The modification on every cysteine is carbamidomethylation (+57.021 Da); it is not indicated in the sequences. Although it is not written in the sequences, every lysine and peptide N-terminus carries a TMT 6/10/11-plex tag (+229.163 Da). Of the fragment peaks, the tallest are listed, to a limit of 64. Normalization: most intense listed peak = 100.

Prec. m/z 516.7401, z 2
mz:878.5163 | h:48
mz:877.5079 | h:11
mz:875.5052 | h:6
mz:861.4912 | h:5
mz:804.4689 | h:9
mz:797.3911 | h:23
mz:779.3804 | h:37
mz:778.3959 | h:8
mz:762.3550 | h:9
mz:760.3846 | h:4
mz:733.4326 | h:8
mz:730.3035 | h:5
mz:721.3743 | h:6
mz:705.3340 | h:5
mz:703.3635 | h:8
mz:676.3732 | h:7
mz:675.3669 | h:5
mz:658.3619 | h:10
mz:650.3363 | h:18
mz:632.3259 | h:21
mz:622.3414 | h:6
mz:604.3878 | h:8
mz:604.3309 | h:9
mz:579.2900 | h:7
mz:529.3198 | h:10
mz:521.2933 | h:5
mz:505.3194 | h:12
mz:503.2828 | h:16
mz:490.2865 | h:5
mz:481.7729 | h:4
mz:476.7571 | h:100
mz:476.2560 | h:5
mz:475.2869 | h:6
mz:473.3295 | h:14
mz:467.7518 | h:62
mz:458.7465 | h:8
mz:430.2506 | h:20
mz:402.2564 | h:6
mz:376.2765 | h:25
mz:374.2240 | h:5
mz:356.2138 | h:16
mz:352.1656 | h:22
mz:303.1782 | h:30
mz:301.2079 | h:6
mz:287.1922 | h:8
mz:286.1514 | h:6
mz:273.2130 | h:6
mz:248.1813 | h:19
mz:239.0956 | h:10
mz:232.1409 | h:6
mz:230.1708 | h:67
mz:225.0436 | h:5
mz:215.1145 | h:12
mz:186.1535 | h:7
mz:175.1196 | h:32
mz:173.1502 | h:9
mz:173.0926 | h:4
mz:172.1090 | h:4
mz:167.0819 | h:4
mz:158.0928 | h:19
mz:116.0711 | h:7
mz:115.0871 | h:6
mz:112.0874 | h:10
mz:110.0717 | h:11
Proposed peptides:
* GS(+79.97)FEAGR [near certain]
Chemical formula: C38[13C]4H67N11[15N]O16P; Mass error: +1.6 ppm; Precursor neutral mass: 1031.466 Da; Order not shown by the fragments: F3-E4
Matched peaks: 175.12 y1+; 232.14 y2+; 303.18 y3+; 579.29 y5+; 287.19 b1+; 730.30 b4+; 158.09 y1-NH3+; 215.11 y2-NH3+; 286.15 y3-NH3+; 356.21 b2-H3PO4+; 503.28 b3-H3PO4+; 632.33 b4-H3PO4+; 703.36 b5-H3PO4+; 760.38 b6-H3PO4+; 467.75 p-H3PO4++; 112.09 immonium R-NH3; 230.17 tag ion

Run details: The sample under study is from Mus musculus. Conditions of this sample: strain: C57BL/6J; material: pancreatic islets.